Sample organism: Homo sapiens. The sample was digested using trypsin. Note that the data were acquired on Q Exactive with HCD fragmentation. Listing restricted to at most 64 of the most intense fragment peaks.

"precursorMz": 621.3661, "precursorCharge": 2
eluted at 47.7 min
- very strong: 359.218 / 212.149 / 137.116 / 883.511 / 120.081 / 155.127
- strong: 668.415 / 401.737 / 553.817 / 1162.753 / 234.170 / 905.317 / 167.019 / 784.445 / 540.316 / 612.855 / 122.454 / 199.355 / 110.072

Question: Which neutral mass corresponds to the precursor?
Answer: The expression (m/z − 1.00728) × 2 evaluates to 1240.718 Da.

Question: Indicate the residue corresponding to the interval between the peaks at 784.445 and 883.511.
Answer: The match is valine (V): gap 99.066, residue mass 99.068.

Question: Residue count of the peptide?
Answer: The peptide has 12 residues.

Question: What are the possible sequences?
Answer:
1. K(+8)PGPGEPLVFGK(+8) (confidence 99%)

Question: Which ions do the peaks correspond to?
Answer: 120.081 is imm. F, 137.116 is y1-H2O, 155.127 is y1, 212.149 is y2, 234.170 is b2, 359.218 is y3, 612.855 is precursor-NH3++, 668.415 is y6, 784.445 is b8, 883.511 is b9

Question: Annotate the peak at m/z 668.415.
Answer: The peak at m/z 668.415 is y6: the last 6 residues (PLVFGK), charge 1+.

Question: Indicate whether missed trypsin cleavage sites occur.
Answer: No, none.